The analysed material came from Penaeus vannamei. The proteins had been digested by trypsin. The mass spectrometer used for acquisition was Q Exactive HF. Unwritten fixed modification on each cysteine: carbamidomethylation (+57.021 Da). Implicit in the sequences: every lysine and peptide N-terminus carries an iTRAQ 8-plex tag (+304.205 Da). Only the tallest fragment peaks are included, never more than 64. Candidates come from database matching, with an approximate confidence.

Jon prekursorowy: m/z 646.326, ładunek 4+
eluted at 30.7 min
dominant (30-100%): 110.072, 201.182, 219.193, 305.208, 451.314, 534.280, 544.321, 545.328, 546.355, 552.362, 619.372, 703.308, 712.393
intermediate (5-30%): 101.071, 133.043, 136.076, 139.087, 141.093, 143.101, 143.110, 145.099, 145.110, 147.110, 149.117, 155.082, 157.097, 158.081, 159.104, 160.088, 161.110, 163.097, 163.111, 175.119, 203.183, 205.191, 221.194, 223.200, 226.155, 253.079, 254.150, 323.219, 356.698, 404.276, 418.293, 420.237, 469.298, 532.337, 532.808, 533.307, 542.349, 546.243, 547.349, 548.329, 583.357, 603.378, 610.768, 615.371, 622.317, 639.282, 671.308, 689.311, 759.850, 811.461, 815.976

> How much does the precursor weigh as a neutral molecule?
2581.275 Da [(m/z − 1.00728) × 4].

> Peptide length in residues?
A total of 17 residues.

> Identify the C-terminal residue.
It is lysine (K).

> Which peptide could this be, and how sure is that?
VQHDM[+15.9949]CQ[+0.9840]GQLPGVVCTK (highly likely); VQH[+15.9949]DMCQ[+0.9840]GQLPGVVCTK (less likely)

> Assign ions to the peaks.
101.071 imm(Q), 110.072 imm(H), 133.043 imm(C(cam)), 254.150 int(PGV), 305.208 tag ion, 356.698 y3²⁺, 404.276 b1, 451.314 y1, 532.337 b2, 532.808 y7²⁺, 533.307 y7²⁺ 13C, 546.243 b6²⁺, 552.362 y2, 610.768 b7²⁺, 639.282 b8²⁺, 703.308 b9²⁺, 712.393 y3, 759.850 b10²⁺, 811.461 y4